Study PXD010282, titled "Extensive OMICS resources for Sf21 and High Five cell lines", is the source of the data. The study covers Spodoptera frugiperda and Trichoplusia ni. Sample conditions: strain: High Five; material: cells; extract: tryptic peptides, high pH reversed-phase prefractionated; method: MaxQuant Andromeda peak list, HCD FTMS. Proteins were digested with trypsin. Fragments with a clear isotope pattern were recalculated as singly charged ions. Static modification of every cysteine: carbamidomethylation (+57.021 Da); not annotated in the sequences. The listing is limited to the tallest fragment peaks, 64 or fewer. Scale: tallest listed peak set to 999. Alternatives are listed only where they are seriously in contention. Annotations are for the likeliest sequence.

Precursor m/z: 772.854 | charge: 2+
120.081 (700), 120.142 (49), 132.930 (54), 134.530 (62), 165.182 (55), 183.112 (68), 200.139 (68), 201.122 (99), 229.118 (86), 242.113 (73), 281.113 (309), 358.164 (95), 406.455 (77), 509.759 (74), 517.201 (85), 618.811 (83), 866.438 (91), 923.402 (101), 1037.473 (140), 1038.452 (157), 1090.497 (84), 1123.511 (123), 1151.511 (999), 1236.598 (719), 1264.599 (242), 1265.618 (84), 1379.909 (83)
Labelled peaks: 1151.511 [b9], 1236.598 [a10], 120.081 [immonium F], 281.113 [y2], 1264.599 [b10], 1037.473 [b8], 1123.511 [a9], 201.122 [a2], 358.164 [b3], 229.118 [b2]
Top hit: IDEFFRDNNLFD (confidence 90%)
Molecular formula: C70H97N17O23; Calculated monoisotopic mass: 1543.6943 Da; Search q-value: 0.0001; Neutral mass: 1543.693 Da; Order taken from the database: I1-D2, F4-N8, F11-D12